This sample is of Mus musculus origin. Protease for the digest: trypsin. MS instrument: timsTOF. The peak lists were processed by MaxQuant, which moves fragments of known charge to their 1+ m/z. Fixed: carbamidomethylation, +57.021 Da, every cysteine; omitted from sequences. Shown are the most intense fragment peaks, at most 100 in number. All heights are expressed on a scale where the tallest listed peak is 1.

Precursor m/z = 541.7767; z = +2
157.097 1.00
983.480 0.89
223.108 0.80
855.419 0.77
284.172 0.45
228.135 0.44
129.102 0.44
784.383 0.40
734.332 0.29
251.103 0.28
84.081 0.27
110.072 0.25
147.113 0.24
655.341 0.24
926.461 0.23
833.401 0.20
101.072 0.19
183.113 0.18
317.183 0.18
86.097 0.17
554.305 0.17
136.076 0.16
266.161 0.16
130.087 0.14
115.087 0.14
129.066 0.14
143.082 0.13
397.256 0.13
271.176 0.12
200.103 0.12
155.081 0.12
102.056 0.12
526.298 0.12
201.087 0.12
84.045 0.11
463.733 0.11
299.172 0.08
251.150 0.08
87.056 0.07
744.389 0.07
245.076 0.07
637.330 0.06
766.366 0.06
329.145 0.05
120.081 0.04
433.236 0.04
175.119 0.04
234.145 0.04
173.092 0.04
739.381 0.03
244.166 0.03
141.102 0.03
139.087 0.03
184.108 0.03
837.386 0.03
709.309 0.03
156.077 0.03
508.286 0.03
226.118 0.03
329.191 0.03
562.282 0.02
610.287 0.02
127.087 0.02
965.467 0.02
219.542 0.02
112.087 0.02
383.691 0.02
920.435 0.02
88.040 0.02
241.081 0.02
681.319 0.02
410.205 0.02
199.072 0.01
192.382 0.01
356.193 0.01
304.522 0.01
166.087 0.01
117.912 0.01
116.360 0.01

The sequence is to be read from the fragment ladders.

The precursor is at m/z 541.7767, its charge is 2+, and its neutral mass is 1081.539 Da.

The y series is read from the C-terminus and starts from water plus a proton (19.018):
y1 147.113: +128.095 = K
y2 284.172: +137.059 = H
y3 397.256: +113.084 = L/I
y4 526.298: +129.042 = E
y5 655.341: +129.043 = E
y6 784.383: +129.042 = E
y7 855.419: +71.036 = A
y8 926.461: +71.042 = A
y9 983.480: +57.019 = G
From the last y ion up to MH+: 99.07 = V

b-ion series, N-terminus onward, starting at 1.007 (a proton):
b 157.097: +156.090 = a gap, perhaps R, or G + V
b 228.135: +71.038 = A
b 299.172: +71.037 = A

The matched sequence, VGAAEEELHK, has a theoretical mass of 1081.540 Da. Caveat: nothing in these steps tells L from I.

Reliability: almost certain, 99%
Assigned peaks:
84.045 → Imm-E-H2O
84.081 → Imm-K-NH3
86.097 → Imm-L/I
101.072 → internal-GA-CO
102.056 → Imm-E
110.072 → Imm-H
115.087 → internal-AA-CO
129.066 → internal-GA
129.102 → a2
130.087 → y1-NH3
139.087 → b2-H2O
143.082 → internal-AA
147.113 → y1
157.097 → b2
173.092 → internal-AE-CO
200.103 → internal-GAA
201.087 → internal-AE
228.135 → b3
251.150 → internal-LH
266.161 → y2-H2O
271.176 → a4
284.172 → y2
299.172 → b4
329.145 → internal-GAAE
383.691 → y6-H2O++
397.256 → y3
410.205 → b5-H2O
463.733 → y8++
508.286 → y4-H2O
526.298 → y4
637.330 → y5-H2O
655.341 → y5
784.383 → y6
855.419 → y7
926.461 → y8
965.467 → y9-H2O
983.480 → y9